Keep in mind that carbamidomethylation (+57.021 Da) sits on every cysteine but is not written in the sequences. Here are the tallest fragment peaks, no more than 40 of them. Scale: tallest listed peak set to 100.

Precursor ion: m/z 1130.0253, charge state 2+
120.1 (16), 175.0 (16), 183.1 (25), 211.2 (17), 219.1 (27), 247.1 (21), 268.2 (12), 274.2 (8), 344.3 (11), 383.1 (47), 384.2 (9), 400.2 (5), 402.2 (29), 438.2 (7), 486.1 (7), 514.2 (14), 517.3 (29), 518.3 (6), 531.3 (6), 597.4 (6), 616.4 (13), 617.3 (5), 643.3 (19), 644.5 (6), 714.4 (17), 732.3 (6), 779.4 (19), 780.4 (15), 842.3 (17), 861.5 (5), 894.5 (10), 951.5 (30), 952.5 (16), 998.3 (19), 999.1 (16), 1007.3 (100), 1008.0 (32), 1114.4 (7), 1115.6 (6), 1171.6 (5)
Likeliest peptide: FVPLGDMEAQGYGDYVDQVR
Posterior probability: 99%
Formula: C100H147N25O33S
Precursor error: +2.1 ppm
Bonds covered: 13 of 19
Protein match: Peptide methionine sulfoxide reductase MsrB (msrB, A0ABU5LR71)
Residues: 133-152
Order not shown by the fragments: F1-V2, L4-G5, D6-Q10
Marked peaks:
175.0	y1 +R
274.2	y2 +V
402.2	y3 +Q
517.3	y4 +D
616.4	y5 +V
779.4	y6 +Y
894.5	y7 +D
951.5	y8 +G
1114.4	y9 +Y
1171.6	y10 +G
1007.3	y18 2+
247.1	b2 +FV
344.3	b3 +P
514.2	b5 +LG
219.1	a2
486.1	a5
732.3	a7
861.5	a8
518.3	y4 iso1
617.3	y5 iso1
952.5	y8 iso1

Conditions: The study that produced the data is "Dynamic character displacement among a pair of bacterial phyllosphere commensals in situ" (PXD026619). Organisms in this study: Rhizobium sp. Leaf68 and Sphingomonas sp. Leaf257. Enzymatic digestion was performed using trypsin. The instrument was Orbitrap Fusion, and the fragmentation method was HCD. Low-resolution MS/MS; allow 0.5 m/z on fragment masses.